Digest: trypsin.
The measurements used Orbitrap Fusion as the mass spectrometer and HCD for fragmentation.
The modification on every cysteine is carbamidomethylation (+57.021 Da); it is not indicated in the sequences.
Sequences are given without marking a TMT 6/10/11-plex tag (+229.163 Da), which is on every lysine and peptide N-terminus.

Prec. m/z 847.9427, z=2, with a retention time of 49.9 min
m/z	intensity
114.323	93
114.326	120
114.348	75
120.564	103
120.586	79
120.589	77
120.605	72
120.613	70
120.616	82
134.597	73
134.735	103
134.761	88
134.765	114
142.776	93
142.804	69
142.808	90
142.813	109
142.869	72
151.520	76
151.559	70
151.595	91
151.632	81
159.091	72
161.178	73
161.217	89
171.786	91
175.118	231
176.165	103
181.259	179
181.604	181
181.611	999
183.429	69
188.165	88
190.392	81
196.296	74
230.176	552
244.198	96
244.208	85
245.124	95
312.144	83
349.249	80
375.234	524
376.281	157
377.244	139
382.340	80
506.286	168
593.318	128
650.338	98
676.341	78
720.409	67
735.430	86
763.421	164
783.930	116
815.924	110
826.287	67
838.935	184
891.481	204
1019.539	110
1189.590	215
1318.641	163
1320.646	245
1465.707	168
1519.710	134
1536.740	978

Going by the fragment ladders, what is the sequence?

The neutral mass is 1693.871 Da for the 2+ precursor at m/z 847.9427.

The y series goes from the C-terminus, and its starting value is water plus a proton (19.018):
y1 175.118: +156.100 = R
y3 375.234: +200.116 = a mass that would fit L/I + S, or T + V
y5 676.341: +301.107 = a mass that would fit D + W
y? 1189.590: +513.249 = unidentified residues
y? 1318.641: +129.051 = E
From the final y ion to the full peptide (MH+): 376.24 = F with the terminal +229.16

b ions: N-terminus first, starting mass one proton (1.007):
b1 377.244: +376.237 = F with the terminal +229.16
b2 506.286: +129.042 = E
b3 593.318: +87.032 = S
b4 650.338: +57.020 = G
b5 763.421: +113.083 = L/I
b6 891.481: +128.060 = Q
b7 1019.539: +128.058 = Q
b9 1320.646: +301.107 = a mass that would fit D + W
Last b -> MH+ - H2O (whole peptide): 356.22 = unidentified residues

Sequence with mass gaps: FESGLQQ(301.107 Da)(200.116 Da)R. Read L as L or I.

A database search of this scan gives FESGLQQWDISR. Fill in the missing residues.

301.107 = WD (calculated 301.106)
200.116 = IS (calculated 200.116)
Calculated mass 1693.863 Da; observed 1693.871 Da.

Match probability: 0.99
Peak annotations: 175.118 (y1); 375.234 (y3); 676.341 (y5); 1189.590 (y10); 1318.641 (y11); 377.244 (b1); 506.286 (b2); 593.318 (b3); 650.338 (b4); 763.421 (b5); 891.481 (b6); 1019.539 (b7); 1320.646 (b9); 245.124 (y2-NH3); 349.249 (a1); 735.430 (a5); 838.935 (prec-H2O++); 159.091 (immonium W)